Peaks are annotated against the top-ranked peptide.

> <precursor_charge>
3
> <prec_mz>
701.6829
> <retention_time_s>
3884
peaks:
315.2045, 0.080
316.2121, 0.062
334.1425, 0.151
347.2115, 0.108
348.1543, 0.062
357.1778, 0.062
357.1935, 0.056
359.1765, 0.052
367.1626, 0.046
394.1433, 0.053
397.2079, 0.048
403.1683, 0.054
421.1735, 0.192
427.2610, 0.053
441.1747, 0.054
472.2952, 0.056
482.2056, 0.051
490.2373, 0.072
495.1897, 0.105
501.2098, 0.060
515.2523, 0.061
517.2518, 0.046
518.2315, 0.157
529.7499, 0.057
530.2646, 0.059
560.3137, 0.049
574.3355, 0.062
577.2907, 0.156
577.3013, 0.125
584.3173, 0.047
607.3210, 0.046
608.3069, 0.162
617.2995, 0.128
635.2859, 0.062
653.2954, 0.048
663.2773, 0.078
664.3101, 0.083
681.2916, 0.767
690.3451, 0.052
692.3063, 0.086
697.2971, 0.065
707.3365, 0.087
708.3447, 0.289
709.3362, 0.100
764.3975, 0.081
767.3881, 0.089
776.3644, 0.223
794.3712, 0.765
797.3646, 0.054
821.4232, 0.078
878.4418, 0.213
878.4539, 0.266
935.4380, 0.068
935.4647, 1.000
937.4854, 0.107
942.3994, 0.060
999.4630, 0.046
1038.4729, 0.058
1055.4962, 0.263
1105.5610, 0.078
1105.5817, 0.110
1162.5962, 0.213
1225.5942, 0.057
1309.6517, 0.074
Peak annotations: y3 = 315.2045, y5 = 577.3013, y6 = 708.3447, y7 = 821.4232, y8 = 878.4418, y9 = 935.4647, y11 = 1105.5610, y12 = 1162.5962, y13 = 1309.6517, b3 = 334.1425, b4 = 421.1735, b5 = 518.2315, b6 = 681.2916, b7 = 794.3712, b10 = 1055.4962, b12 = 1225.5942, b4-CH4SO = 357.1778, b4-H2O = 403.1683, b6-H2O = 663.2773, b7-H2O = 776.3644, a6 = 653.2954, SPY internal = 348.1543, GGLM internal = 359.1765, MFD internal = 394.1433
Assignment: SM[Oxidation]VSPYIFGGIGGLMFDAPK
ID confidence: 99%
Mods: oxidation on M2
Molecular formula: C97H147N21O27S2
Share of listed intensity explained: 62%
Backbone bonds with an ion: 14 of 19
Measured neutral mass: 2102.027 Da

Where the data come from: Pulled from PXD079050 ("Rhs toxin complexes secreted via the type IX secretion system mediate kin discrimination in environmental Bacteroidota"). Sample: Chryseobacterium nematophagum. Experimental condition: material: culture supernatant (secreted proteins); time: overnight culture; extract: TCA precipitation. Digestion protease: trypsin. Instrument | timsTOF HT.